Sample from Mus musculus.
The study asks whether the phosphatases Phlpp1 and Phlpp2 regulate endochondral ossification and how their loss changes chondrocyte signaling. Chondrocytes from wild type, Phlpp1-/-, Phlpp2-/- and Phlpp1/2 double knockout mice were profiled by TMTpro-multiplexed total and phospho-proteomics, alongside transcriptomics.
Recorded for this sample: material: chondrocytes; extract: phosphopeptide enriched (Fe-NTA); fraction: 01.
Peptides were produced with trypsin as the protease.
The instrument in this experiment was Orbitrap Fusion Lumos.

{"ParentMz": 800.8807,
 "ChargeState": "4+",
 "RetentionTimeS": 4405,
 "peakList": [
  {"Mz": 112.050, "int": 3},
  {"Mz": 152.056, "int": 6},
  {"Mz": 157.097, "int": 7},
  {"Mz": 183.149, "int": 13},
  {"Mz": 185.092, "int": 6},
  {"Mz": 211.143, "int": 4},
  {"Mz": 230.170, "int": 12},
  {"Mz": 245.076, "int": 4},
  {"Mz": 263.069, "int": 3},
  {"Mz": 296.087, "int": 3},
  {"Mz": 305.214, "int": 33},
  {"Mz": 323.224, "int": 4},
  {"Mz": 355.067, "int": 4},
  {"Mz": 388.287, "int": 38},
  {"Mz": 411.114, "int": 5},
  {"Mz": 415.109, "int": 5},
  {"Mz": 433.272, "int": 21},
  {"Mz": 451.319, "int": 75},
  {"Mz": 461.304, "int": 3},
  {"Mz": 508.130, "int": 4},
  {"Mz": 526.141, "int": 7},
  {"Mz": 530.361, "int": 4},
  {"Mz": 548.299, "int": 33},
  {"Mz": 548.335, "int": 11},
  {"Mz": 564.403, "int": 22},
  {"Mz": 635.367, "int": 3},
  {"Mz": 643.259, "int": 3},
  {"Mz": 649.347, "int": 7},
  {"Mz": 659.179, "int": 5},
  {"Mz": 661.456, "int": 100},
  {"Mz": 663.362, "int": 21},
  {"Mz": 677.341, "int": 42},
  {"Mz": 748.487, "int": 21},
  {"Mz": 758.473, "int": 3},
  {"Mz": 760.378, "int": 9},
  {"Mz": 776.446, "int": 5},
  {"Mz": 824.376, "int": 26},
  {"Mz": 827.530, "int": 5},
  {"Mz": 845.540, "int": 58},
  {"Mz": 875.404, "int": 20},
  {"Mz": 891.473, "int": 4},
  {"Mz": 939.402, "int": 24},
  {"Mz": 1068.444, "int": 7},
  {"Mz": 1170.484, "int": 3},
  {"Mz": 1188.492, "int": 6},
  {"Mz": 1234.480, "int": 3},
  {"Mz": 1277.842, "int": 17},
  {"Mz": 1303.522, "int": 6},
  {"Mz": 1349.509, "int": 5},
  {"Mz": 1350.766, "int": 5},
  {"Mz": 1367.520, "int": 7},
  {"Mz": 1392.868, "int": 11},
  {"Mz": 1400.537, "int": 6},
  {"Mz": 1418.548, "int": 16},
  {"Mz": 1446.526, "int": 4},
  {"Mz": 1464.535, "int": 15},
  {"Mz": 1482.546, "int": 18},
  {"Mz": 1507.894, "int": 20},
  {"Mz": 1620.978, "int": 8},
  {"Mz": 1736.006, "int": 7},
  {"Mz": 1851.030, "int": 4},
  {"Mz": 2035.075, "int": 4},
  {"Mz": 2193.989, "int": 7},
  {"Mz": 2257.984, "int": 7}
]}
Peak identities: 661.46 y3, 451.32 y1, 845.54 y5, 677.34 b3, 548.30 b2, 305.21 whole tag, 824.38 b4, 939.40 b5, 564.40 y2, 433.27 b1, 663.36 internal DDK(tmtpro), 748.49 y4, 875.40 b5-CH4SO, 1507.89 y8, 1482.55 b10-H3PO4, 1277.84 y6, 183.15 internal PI-CO, 1392.87 y7, 548.34 internal DK(tmtpro), 760.38 b4-CH4SO, 1620.98 y9, 1068.44 b6, 649.35 a3, 1367.52 b9-H3PO4, 1736.01 y10, 2257.98 b14-H3PO4, 157.10 internal PS-CO, 185.09 internal PS, 776.45 internal LDDK(tmtpro), 827.53 y5-H2O, 2035.08 y13-H3PO4, 245.08 internal DE, 211.14 internal PI, 1851.03 y11, 530.36 internal K(tmtpro)P, 263.07 internal M(ox)D
Top hit: (tmtpro)-QDEM(ox)DES(ph)DDDLDDK(tmtpro)PSPIK(tmtpro)
Confidence: confident
Next best: none found
Modified residues: a TMTpro tag on the N-terminus, oxidation on M4, phosphorylation on S7, a TMTpro tag on K14 and a TMTpro tag on K19; Calculated mass: 3199.4937 Da; Backbone bonds with an ion: 17 of 18; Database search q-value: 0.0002; Organism: Mus musculus; Neutral mass: 3199.494 Da; Stretches of unproven order: S7-D8